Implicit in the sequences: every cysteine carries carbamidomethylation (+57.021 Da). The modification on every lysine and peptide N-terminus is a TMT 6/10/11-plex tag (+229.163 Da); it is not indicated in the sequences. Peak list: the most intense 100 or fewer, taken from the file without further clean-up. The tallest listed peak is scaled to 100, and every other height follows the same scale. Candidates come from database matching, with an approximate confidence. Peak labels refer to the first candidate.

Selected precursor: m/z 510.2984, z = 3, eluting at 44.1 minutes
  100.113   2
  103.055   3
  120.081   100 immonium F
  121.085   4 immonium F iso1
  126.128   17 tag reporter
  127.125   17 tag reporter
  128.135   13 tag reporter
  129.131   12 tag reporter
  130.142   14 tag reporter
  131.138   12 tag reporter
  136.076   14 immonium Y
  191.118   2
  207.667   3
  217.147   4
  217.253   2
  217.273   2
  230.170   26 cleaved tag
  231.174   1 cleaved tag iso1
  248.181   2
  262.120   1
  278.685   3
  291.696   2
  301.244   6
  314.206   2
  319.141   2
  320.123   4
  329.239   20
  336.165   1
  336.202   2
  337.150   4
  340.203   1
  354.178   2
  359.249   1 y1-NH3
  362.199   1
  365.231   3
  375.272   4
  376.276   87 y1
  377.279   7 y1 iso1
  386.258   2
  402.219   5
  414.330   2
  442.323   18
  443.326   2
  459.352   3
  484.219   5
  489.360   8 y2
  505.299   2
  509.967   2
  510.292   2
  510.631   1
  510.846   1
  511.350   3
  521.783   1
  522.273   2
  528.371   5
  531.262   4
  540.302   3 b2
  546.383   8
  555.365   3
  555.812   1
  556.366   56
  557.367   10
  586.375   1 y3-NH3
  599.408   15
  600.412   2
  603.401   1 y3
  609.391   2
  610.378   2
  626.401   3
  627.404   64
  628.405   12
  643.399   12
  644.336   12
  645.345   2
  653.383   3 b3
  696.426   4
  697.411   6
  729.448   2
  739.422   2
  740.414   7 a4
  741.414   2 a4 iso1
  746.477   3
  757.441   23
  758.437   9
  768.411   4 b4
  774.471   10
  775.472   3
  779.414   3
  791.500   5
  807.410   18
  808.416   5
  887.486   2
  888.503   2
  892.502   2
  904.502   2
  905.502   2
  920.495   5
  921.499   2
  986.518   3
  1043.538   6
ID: YFIDSANLK 98%
Modified residues: only the fixed ones | Mass error: +2.0 ppm | Explained intensity: 44% | Backbone bonds with an ion: 6 of 8 | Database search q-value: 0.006

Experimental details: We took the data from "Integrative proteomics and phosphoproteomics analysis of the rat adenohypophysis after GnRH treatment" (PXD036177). Sample from Rattus norvegicus. Sample conditions: material: adenohypophysis; multiplexed conditions: negative control and GnRH (gonadorelin) treated. Protease used: trypsin. The instrument was Q Exactive HF, and the fragmentation method was HCD.